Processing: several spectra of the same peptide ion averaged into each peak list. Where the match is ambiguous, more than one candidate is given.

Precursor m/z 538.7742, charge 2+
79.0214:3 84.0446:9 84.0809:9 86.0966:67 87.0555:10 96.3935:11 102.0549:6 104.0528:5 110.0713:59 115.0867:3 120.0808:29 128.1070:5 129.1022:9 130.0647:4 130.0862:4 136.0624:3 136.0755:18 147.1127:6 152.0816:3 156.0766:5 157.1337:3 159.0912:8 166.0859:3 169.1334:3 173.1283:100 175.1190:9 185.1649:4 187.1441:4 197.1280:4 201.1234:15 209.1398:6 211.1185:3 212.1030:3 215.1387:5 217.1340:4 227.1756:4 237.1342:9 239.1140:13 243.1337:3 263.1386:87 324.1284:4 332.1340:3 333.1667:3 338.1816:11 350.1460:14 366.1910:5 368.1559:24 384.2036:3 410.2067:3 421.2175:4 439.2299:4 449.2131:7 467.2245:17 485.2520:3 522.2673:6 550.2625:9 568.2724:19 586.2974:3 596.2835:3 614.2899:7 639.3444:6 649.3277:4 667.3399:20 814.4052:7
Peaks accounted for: y1 +F (166.0859), y2 +P (263.1386), y3 +F (410.2067), b2 +SL (201.1234), b5 +ETH (568.2724), b6 +V (667.3399), b7 +F (814.4052), b5-18 (550.2625), b6-18 (649.3277), a2 (173.1283), a6 (639.3444), int. HV-28 (209.1398), int. TH-28 (211.1185), int. LE-28 (215.1387), int. HV (237.1342), int. TH (239.1140), int. LE (243.1337), int. THV (338.1816), int. ETH-18 (350.1460), int. ETH (368.1559), int. HVF (384.2036), int. ETHV (467.2245), int. THVF (485.2520), E-18 immonium (84.0446), L/I immonium (86.0966), E immonium (102.0549), H immonium (110.0713), F immonium (120.0808)
Ranked matches:
1. SLETHVFPF	85%
2. SLEHTVFPF	15%
These differ by one swap of neighbours.
Order not fixed by the main ion series: S1-L2, E3-H5

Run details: The sample is from Escherichia coli. MS2 fragmentation method: HCD.